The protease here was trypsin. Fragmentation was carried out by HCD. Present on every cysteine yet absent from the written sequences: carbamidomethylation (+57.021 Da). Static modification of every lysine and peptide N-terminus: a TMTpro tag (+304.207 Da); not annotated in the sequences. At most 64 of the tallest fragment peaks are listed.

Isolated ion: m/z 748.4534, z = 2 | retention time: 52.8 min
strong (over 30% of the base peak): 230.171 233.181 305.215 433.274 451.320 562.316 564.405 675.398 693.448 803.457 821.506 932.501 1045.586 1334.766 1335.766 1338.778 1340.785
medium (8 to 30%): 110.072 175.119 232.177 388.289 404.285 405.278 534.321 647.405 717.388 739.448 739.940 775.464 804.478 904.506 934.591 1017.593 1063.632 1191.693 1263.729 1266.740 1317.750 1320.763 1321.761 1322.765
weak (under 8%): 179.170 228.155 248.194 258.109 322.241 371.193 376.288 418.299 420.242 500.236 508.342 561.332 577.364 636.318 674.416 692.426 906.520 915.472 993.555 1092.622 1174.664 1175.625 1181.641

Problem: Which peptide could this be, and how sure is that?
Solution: QEIQELK (very strong, 99%)

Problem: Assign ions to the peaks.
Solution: y1 at 451.32, y2 at 564.41, y3 at 693.45, y4 at 821.51, y5 at 934.59, y6 at 1063.63, b1 at 433.27, b2 at 562.32, b3 at 675.40, b4 at 803.46, b5 at 932.50, b6 at 1045.59, y4-NH3 at 804.48, b5-NH3 at 915.47, a1 at 405.28, a2 at 534.32, a3 at 647.41, a4 at 775.46, a5 at 904.51, a6 at 1017.59, precursor-H2O++ at 739.45, precursor-NH3++ at 739.94, QE internal at 258.11, EIQ internal at 371.19, EIQE internal at 500.24, intact tag at 305.22

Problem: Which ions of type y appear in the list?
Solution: y1, y2, y3, y4, y5 and y6.

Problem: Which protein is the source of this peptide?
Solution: Vacuolar protein sorting-associated protein 11 homolog (VPS11, Q9H270, Homo sapiens), residues 805 to 811.